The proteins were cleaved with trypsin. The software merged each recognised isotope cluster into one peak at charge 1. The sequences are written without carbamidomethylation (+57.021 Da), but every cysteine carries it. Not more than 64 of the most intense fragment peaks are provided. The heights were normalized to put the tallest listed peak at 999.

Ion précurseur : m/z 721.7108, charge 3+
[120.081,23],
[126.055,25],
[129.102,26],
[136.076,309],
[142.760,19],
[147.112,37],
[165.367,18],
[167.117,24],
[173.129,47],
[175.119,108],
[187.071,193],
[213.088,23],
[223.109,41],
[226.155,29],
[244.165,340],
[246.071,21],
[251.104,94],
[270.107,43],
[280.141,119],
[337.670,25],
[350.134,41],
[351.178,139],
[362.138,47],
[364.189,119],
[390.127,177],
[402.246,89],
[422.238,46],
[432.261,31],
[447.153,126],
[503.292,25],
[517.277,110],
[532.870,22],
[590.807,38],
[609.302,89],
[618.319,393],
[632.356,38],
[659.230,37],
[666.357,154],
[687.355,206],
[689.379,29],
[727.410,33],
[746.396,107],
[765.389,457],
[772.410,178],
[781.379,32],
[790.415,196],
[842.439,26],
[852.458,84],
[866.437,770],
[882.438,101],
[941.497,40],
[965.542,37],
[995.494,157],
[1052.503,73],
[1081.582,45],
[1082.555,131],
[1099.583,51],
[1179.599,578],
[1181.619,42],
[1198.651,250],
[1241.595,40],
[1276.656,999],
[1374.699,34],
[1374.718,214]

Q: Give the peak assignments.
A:
* 175.119 = y1
* 432.261 = y4
* 503.292 = y5
* 666.357 = y6
* 781.379 = y7
* 882.438 = y8
* 1082.555 = y10
* 1179.599 = y11
* 1276.656 = y12
* 687.355 = y13²⁺
* 280.141 = b3
* 351.178 = b4
* 632.356 = b7
* 689.379 = b8
* 790.415 = b9
* 1081.582 = b12
* 866.437 = b18²⁺
* 772.410 = b9-H2O
* 350.134 = internal DYA
* 136.076 = Imm-Y

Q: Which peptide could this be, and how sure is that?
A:
1) AAHAPLAGTPPPSLTDYAGISR, very high, 99%

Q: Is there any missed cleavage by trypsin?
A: Missed sites: 0.